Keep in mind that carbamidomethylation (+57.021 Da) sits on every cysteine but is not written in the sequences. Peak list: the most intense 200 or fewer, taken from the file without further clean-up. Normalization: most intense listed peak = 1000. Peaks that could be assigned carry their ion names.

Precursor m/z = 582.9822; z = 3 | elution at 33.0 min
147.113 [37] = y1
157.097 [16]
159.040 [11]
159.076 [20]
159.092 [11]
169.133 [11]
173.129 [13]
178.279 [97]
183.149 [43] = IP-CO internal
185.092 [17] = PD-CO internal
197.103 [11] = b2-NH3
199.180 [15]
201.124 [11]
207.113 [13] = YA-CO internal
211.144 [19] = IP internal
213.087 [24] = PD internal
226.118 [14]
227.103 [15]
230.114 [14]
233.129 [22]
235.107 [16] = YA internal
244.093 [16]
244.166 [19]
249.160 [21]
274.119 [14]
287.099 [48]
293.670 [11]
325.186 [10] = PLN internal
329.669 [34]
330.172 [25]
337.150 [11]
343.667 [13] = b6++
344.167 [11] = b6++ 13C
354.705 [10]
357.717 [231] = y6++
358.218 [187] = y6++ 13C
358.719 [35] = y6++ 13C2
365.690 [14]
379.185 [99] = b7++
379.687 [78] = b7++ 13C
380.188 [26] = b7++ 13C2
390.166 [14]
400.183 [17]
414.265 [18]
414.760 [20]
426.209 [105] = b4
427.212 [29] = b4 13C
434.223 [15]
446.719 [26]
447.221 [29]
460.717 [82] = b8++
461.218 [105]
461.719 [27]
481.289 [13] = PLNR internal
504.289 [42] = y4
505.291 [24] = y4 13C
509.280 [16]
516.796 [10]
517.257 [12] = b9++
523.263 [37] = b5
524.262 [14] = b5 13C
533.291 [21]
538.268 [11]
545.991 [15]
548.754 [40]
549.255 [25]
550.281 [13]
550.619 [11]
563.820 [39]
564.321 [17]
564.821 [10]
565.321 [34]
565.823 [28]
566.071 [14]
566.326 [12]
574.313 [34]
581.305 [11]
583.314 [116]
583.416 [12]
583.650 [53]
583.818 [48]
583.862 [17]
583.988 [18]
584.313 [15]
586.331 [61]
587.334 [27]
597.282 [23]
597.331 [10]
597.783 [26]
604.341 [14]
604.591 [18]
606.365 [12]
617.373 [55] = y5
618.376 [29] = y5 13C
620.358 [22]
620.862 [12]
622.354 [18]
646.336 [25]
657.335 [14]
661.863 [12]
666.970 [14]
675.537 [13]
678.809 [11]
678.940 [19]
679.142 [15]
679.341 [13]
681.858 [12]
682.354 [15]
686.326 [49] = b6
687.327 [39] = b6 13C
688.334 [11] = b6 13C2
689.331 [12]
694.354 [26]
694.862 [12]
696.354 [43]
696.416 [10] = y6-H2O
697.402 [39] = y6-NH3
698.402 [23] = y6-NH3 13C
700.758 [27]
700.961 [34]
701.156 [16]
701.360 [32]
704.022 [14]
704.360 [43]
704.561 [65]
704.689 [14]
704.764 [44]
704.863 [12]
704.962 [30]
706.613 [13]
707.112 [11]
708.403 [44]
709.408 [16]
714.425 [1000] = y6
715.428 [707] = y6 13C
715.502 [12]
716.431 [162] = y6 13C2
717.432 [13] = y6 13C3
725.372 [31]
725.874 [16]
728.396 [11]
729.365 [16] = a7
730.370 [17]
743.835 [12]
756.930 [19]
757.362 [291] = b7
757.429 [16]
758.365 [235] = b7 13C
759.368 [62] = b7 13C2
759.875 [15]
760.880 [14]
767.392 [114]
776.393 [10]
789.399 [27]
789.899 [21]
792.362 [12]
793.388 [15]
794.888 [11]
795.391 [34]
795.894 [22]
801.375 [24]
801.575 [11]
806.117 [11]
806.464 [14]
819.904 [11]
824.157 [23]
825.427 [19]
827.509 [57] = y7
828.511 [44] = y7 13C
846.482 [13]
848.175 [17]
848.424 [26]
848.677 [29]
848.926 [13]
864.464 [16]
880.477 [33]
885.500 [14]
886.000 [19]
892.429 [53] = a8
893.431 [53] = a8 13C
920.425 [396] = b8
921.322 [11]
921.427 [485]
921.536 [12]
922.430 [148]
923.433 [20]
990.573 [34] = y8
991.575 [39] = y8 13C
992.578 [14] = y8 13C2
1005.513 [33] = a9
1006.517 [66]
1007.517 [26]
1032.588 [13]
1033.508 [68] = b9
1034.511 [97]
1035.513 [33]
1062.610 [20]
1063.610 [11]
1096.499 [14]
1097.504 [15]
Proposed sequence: GRPDPYAYIPLNRSK, 99%
Formula: C79H123N23O22
Backbone bonds with an ion: 9 of 14
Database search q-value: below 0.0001
Protein: RRP12-like protein (RRP12, Q5JTH9)
Position in protein: 1246-1260
Organism: Homo sapiens
Measured neutral mass: 1745.925 Da

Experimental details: Organisms in this study: Homo sapiens and Mus musculus. Sample conditions: genotype: JMJD5 catalytically dead mutant. Cleaved with trypsin. Data were collected with HCD fragmentation on Orbitrap Fusion Lumos.